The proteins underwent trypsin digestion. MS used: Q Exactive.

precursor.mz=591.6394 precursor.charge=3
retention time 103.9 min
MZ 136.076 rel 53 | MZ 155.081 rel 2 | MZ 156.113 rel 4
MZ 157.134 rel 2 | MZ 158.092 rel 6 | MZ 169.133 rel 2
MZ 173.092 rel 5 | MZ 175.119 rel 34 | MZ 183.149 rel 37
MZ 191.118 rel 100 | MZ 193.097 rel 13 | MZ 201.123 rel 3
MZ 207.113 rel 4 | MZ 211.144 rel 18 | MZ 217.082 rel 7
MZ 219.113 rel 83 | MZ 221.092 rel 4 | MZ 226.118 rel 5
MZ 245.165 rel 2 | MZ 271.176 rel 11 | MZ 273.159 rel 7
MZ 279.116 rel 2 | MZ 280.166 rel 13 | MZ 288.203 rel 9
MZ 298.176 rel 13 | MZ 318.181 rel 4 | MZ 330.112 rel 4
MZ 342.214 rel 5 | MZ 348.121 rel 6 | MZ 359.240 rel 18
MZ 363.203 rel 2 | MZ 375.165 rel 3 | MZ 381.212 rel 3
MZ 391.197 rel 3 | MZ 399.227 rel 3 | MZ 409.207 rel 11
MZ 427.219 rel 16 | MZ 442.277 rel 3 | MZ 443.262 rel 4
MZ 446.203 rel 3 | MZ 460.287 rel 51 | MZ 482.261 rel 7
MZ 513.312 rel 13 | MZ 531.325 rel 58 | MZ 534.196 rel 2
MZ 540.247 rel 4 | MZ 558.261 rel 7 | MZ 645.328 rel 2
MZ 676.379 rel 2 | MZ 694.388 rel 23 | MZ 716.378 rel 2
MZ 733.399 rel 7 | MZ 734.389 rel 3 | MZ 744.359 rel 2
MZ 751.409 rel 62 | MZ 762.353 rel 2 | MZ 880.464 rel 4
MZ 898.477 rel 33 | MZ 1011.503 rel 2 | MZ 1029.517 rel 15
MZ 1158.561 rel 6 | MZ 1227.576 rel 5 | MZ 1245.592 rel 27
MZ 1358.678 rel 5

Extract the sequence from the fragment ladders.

The precursor at m/z 591.6394 with charge 3+ has a neutral mass of 1771.896 Da.

Reading from the C-terminal end, the y series starts at water plus a proton (19.018):
y1 175.119: +156.101 = R
y2 288.203: +113.084 = L/I
y3 359.240: +71.037 = A
y4 460.287: +101.047 = T
y5 531.325: +71.038 = A
y6 694.388: +163.063 = Y
y7 751.409: +57.021 = G
y8 898.477: +147.068 = F
y9 1029.517: +131.040 = M
y10 1158.561: +129.044 = E
y11 1245.592: +87.031 = S
y12 1358.678: +113.086 = L/I
End of the y ladder to MH+: 414.23 = an open gap

b series, read from the N-terminus, starting from a proton (1.007):
b2 219.113: +218.106 = a gap that could be A + F
b3 318.181: +99.068 = V

Between the cleavages of b 318.181 and y 1358.678, by the precursor mass: 97.05 = P

Together the steps give [gap 218.106]VPLSEMFGYATALR, with each open stretch written as its mass. Any L could be I.

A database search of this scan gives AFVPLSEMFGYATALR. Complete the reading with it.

- AF: calculated 218.106, observed 218.106
Its calculated mass is 1771.897 Da, and the precursor gives 1771.896.

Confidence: confident, 99%
Peak identities: 191.12 a2, 219.11 b2, 751.41 y7, 531.33 y5, 136.08 immonium Y, 460.29 y4, 183.15 internal-PL-28, 175.12 y1, 898.48 y8, 1245.59 y11, 694.39 y6, 359.24 y3, 211.14 internal-PL, 427.22 internal-PLSE, 1029.52 y9, 193.10 internal-GY-28, 280.17 internal-PLS-18, 513.31 y5-18, 298.18 internal-PLS, 271.18 y2-17, 288.20 y2, 217.08 internal-SE, 733.40 y7-18, 558.26 internal-PLSEM, 348.12 internal-SEM, 158.09 y1-17, 1158.56 y10, 1358.68 y12, 342.21 y3-17, 173.09 internal-AT, 1227.58 y11-18, 880.46 y8-18, 318.18 b3, 221.09 internal-GY, 443.26 y4-17, 330.11 internal-SEM-18, 734.39 y7-17, 442.28 y4-18, 201.12 internal-LS, 676.38 y6-18, 1011.50 y9-18, 279.12 internal-MF, 155.08 internal-AT-18